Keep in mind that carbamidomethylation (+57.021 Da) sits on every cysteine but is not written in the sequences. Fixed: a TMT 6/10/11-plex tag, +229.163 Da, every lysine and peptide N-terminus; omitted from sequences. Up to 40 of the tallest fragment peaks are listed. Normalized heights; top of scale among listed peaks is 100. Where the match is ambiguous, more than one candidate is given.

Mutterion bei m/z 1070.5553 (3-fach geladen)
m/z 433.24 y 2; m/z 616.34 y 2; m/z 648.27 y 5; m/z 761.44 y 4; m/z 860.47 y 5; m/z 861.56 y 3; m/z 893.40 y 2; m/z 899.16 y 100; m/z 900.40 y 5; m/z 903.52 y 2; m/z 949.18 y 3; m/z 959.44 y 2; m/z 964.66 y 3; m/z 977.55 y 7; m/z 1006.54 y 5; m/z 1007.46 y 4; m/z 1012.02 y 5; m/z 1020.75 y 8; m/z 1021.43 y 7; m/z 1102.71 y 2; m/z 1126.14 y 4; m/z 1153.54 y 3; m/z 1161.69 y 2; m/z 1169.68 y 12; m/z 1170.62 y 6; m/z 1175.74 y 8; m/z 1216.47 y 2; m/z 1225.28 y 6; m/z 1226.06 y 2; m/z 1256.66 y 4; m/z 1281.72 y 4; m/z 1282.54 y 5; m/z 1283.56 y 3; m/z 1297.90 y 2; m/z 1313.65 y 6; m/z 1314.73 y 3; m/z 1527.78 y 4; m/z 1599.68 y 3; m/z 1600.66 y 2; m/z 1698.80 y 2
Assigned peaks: 433.24 is y2+ +GK, 648.27 is y4+ +SQ, 761.44 is y5+ +I, 860.47 is y6+ +V, 959.44 is y7+ +V, 1169.68 is y9+ +PL, 1256.66 is y10+ +S, 1313.65 is y11+ +G, 964.66 is y16++, 1102.71 is y18++ +FE, 616.34 is b4+, 893.40 is b6+ +YN, 1006.54 is b7+ +I, 1153.54 is b8+ +F, 1282.54 is b9+ +E, 1599.68 is b12+ +GME, 977.55 is b15++ +CHG, 1021.43 is b16++ +S, 1126.14 is b18++ +PL, 1175.74 is b19++ +V, 1225.28 is b20++ +V, 1281.72 is b21++ +I, 1012.02 is b16-H2O++, 861.56 is y6+ isotope, 1007.46 is b7+ isotope, 1170.62 is y9+ isotope, 1283.56 is b9+ isotope, 1314.73 is y11+ isotope, 1600.66 is b12+ isotope
Likeliest peptide: SAVEYNIFEGMECHGSPLVVISQGK
Probability correct: 99%
Calculated mass: 3208.6303 Da
Precursor error: +4.3 ppm
Bonds covered: 14 of 24
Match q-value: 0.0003
Protein: Dihydropyrimidinase-related protein 1 (CRMP1, Q14194)
Taxon: Homo sapiens
Measured neutral mass: 3208.644 Da
Order not fixed by the main ion series: S1-E4, Y5-N6, G10-E12, C13-H14, P17-L18, S22-Q23, G24-K25

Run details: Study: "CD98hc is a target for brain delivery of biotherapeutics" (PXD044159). This one is from Homo sapiens. Proteins were subjected to digestion with trypsin. Instrument and fragmentation method: Orbitrap Fusion, CID. The fragment scans are low resolution (about ±0.5 m/z).